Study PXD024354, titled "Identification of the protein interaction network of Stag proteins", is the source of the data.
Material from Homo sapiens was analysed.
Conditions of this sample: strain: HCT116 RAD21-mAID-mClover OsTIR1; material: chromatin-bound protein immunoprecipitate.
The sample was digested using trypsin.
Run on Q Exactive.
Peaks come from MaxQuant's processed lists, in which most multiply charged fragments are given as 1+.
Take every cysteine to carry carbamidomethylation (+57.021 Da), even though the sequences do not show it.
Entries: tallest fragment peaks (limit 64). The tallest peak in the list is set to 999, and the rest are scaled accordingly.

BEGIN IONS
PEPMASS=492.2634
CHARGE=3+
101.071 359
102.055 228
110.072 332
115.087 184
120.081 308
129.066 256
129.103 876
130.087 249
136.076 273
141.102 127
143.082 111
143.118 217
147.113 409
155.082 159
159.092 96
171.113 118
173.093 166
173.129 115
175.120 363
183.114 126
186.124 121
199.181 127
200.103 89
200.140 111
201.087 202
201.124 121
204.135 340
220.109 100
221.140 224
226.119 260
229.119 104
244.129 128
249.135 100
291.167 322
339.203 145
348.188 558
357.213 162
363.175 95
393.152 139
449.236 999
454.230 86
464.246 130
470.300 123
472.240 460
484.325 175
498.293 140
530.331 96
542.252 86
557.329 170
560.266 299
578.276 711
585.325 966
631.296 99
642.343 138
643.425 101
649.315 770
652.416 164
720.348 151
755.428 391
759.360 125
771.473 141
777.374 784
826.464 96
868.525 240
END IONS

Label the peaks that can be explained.
147.113 -> y1, 204.135 -> y2, 291.167 -> y3, 348.188 -> y4, 449.236 -> y5, 578.276 -> y6, 649.315 -> y7, 720.348 -> y8, 777.374 -> y9, 244.129 -> b2, 357.213 -> b3, 472.240 -> b4, 585.325 -> b5, 755.428 -> b7, 826.464 -> b8, 129.103 -> y1-H2O, 130.087 -> y1-NH3, 186.124 -> y2-H2O, 560.266 -> y6-H2O, 759.360 -> y9-H2O, 226.119 -> b2-H2O, 339.203 -> b3-H2O, 454.230 -> b4-H2O, 557.329 -> a5, 101.071 -> GA-CO internal, 115.087 -> AA-CO internal, 129.066 -> GA internal, 143.082 -> AA internal, 143.118 -> LG-CO internal, 171.113 -> LG internal, 173.093 -> AE-CO internal, 200.103 -> GAA internal, 201.087 -> AE internal, 201.124 -> LD-CO internal, 229.119 -> LD internal, 470.300 -> KLDI internal, 102.055 -> E immonium

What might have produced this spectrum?
* DKLDILGAAETGSGK - 99%

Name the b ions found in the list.
b2, b3, b4, b5, b7 and b8.

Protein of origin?
ATP-dependent RNA helicase DDX24 (DDX24, Q9GZR7), residues 229 to 243.

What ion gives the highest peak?
You are looking at y5 at m/z 449.236, which corresponds to the last 5 residues (TGSGK), charge 1+.

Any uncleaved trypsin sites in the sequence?
1, on the C-terminal side of K2.